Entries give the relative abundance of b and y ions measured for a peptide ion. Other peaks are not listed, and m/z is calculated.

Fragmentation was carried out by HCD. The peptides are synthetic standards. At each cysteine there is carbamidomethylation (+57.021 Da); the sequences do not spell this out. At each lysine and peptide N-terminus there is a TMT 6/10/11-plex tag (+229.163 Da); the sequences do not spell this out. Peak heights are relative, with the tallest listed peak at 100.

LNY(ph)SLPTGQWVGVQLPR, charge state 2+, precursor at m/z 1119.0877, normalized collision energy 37
175.119 21 y(1)
272.172 37 y(2)
343.254 97 b(1)
385.256 28 y(3)
457.297 42 b(2)
513.314 11 y(4)
669.404 34 y(6)
700.327 23 b(3)
768.473 15 y(7)
787.359 42 b(4)
900.443 66 b(5)
954.552 18 y(8)
1139.632 17 y(10)
1240.680 18 y(11)
1283.623 17 b(9)
1337.732 100 y(12)
1450.817 16 y(13)
1537.849 23 y(14)
1780.878 8 y(15)
1894.921 9 y(16)

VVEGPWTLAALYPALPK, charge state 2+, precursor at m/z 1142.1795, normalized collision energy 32
329.239 17 b(1)
376.276 6 y(1)
428.307 15 b(2)
473.328 100 y(2)
557.350 24 b(3)
586.413 13 y(3)
614.371 14 b(4)
657.450 2 y(4)
711.424 2 b(5)
754.502 57 y(5)
897.503 9 b(6)
917.566 19 y(6)
998.551 14 b(7)
1030.650 7 y(7)
1101.687 7 y(8)
1111.635 16 b(8)
1172.724 7 y(9)
1182.672 21 b(9)
1253.709 29 b(10)
1285.808 3 y(10)
1366.793 29 b(11)
1386.856 2 y(11)
1529.857 21 b(12)
1669.988 2 y(13)
1697.946 3 b(14)
1727.009 2 y(14)
1811.031 4 b(15)

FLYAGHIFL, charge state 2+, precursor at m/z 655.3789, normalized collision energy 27
279.170 4 y(2)
392.254 1 y(3)
459.755 100 b(6) 2+
516.297 48 b(7) 2+
589.832 17 b(8) 2+
653.386 1 b(3)
724.423 2 b(4)
781.445 11 b(5)
918.503 5 b(6)

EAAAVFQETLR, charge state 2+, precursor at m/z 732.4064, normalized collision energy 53
175.119 56 y(1)
288.203 10 y(2)
359.213 58 b(1)
389.251 8 y(3)
397.214 2 y(6) 2+
430.250 56 b(2)
501.287 92 b(3)
518.293 2 y(4)
572.324 100 b(4)
646.352 1 y(5)
671.393 27 b(5)
818.461 2 b(6)
1105.600 1 y(10)

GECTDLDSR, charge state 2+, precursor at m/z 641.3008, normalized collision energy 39
175.119 12 y(1)
262.151 100 y(2)
287.192 3 b(1)
377.178 1 y(3)
416.234 8 b(2)
490.262 19 y(4)
576.265 4 b(3)
605.289 1 y(5)
677.313 3 b(4)
706.337 1 y(6)
792.340 35 b(5)
866.367 3 y(7)
905.424 5 b(6)
1020.451 31 b(7)

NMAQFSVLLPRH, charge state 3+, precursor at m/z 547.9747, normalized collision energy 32
156.077 6 y(1)
205.119 3 y(3) 2+
261.661 4 y(4) 2+
312.178 1 y(2)
318.203 6 y(5) 2+
344.213 12 b(1)
367.737 3 y(6) 2+
409.231 83 y(3)
475.254 29 b(2)
484.787 2 y(8) 2+
522.315 54 y(4)
546.291 61 b(3)
548.817 2 y(9) 2+
635.399 100 y(5)
674.349 92 b(4)
734.467 34 y(6)
743.924 4 b(11) 2+
908.450 20 b(6)
968.568 14 y(8)
1007.518 11 b(7)
1120.602 4 b(8)

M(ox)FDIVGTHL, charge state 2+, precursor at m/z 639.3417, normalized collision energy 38
132.102 2 y(1)
269.161 100 y(2)
370.208 11 y(3)
377.206 10 b(1)
427.230 16 y(4)
524.274 4 b(2)
526.298 8 y(5)
573.794 2 b(8) 2+
639.301 33 b(3)
752.385 34 b(4)
851.453 12 b(5)
908.475 18 b(6)
1009.523 11 b(7)

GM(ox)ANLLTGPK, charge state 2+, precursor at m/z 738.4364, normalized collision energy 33
287.192 14 b(1)
376.276 16 y(1)
434.227 13 b(2)
473.328 61 y(2)
505.264 10 b(3)
530.350 100 y(3)
619.307 20 b(4)
631.398 91 y(4)
732.391 27 b(5)
744.482 58 y(5)
845.475 24 b(6)
857.566 18 y(6)
946.523 20 b(7)
971.609 16 y(7)
1003.544 9 b(8)
1042.646 16 y(8)

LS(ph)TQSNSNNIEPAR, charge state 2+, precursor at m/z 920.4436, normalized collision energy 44
175.119 83 y(1)
246.156 5 y(2)
343.209 100 y(3)
343.254 32 b(1)
510.253 3 b(2)
585.336 7 y(5)
699.378 6 y(6)
813.421 6 y(7)
900.453 6 y(8)
1014.496 5 y(9)
1101.528 6 y(10)

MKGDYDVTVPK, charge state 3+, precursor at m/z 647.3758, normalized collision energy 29
237.168 8 y(2) 2+
359.738 1 b(2) 2+
361.211 2 b(1)
376.276 4 y(1)
445.762 61 b(4) 2+
473.328 100 y(2)
527.294 6 b(5) 2+
572.397 10 y(3)
584.807 91 b(6) 2+
634.341 32 b(7) 2+
673.445 17 y(4)
684.865 55 b(8) 2+
734.400 46 b(9) 2+
772.513 17 y(5)
790.458 3 y(10) 2+
887.540 2 y(6)
890.517 1 b(4)
1050.603 7 y(7)
1168.607 2 b(6)

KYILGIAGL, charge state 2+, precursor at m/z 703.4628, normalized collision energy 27
132.102 2 y(1)
189.123 3 y(2)
260.160 6 y(3)
373.245 1 y(4)
430.266 2 y(5)
488.833 17 b(4) 2+
517.344 16 b(5) 2+
543.350 3 y(6)
573.886 80 b(6) 2+
609.405 100 b(7) 2+
637.915 43 b(8) 2+
750.491 1 b(2)
863.576 2 b(3)
976.660 4 b(4)
1033.681 2 b(5)
1146.765 3 b(6)

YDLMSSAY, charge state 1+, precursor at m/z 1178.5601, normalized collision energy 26
393.234 21 b(1)
508.260 72 b(2)
621.345 57 b(3)
752.385 100 b(4)
839.417 59 b(5)
926.449 78 b(6)
997.486 98 b(7)

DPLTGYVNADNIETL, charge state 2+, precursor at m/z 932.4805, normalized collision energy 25
132.102 15 y(1)
233.150 26 y(2)
345.197 25 b(1)
362.192 13 y(3)
555.334 34 b(3)
656.382 23 b(4)
713.403 15 b(5)
876.466 70 b(6)
889.426 5 y(8)
975.535 100 b(7)
1089.578 33 b(8)
1160.615 25 b(9)
1275.642 28 b(10)
1389.685 34 b(11)
1502.769 28 b(12)
1631.811 8 b(13)